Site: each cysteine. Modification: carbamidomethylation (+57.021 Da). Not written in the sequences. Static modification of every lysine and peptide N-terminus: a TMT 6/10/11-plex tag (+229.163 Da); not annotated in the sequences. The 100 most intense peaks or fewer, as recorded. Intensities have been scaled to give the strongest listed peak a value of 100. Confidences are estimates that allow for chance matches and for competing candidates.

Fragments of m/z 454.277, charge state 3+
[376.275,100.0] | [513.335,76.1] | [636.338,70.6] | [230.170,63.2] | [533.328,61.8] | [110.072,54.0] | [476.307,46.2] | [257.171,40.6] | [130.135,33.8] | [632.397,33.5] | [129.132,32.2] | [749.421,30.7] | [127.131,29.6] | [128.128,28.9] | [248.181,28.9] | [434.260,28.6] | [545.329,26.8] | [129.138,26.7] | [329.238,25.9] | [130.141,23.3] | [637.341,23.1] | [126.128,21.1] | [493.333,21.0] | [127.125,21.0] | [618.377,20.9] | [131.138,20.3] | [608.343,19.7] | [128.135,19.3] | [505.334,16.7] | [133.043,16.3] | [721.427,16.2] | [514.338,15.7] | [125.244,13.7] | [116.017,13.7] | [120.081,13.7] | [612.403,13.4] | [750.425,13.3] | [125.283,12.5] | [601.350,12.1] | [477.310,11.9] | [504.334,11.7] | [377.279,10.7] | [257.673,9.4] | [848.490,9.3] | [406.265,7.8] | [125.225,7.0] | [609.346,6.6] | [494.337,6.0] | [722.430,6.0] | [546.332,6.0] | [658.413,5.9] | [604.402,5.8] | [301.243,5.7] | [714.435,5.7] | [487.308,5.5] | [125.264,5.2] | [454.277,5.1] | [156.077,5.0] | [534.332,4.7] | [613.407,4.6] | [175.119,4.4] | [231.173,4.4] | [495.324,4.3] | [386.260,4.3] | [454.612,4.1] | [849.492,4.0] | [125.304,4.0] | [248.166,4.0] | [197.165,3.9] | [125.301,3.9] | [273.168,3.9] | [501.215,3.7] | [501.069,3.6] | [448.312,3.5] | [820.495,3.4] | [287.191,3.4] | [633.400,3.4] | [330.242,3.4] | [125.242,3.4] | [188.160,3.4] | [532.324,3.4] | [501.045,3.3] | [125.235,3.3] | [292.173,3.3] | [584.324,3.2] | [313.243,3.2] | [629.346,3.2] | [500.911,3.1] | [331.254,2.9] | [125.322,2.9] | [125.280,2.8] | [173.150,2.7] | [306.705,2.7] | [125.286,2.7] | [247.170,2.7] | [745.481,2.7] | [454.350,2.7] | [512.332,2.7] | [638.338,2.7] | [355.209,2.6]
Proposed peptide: VFCLVHK
Conf.: almost certain, 99%
Mods: only the fixed ones | Share of listed intensity explained: 68% | Cleavages seen: 6 of 6 | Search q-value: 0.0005 | Taxon: Gadus morhua | Order not fixed by the main ion series: none
What each peak is: immonium H at 110.07, immonium F at 120.08, reporter at 126.13, reporter at 127.13, reporter at 127.13, reporter at 128.13, reporter at 128.14, reporter at 129.13, reporter at 129.14, reporter at 130.14, reporter at 130.14, reporter at 131.14, immonium C(cam) at 133.04, whole tag at 230.17, whole tag iso1 at 231.17, y2++ at 257.17, y2++ iso1 at 257.67, a1+ at 301.24, y3++ at 306.71, b1+ at 329.24, b1+ iso1 at 330.24, y1+ at 376.28, y1+ iso1 at 377.28, a2+ at 448.31, prec+++ at 454.28, prec+++ iso1 at 454.61, b2+ at 476.31, b2+ iso1 at 477.31, y2-H2O+ at 495.32, y2+ at 513.34, y2+ iso1 at 514.34, a3+ at 608.34, a3+ iso1 at 609.35, y3+ at 612.40, y3+ iso1 at 613.41, b3+ at 636.34, b3+ iso1 at 637.34, a4+ at 721.43, a4+ iso1 at 722.43, b4+ at 749.42, b4+ iso1 at 750.43, a5+ at 820.50, b5+ at 848.49, b5+ iso1 at 849.49

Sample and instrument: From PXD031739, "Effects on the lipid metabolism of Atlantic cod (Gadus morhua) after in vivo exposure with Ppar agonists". The sample was obtained from Gadus morhua. Liver lysed in urea, trypsin digested, TMT 10-plex labelled, high-pH reversed-phase fractionated into 8 fractions, 2-hour nano-LC gradient, Q Exactive HF. Proteolysis: trypsin. Fragmentation technique: HCD.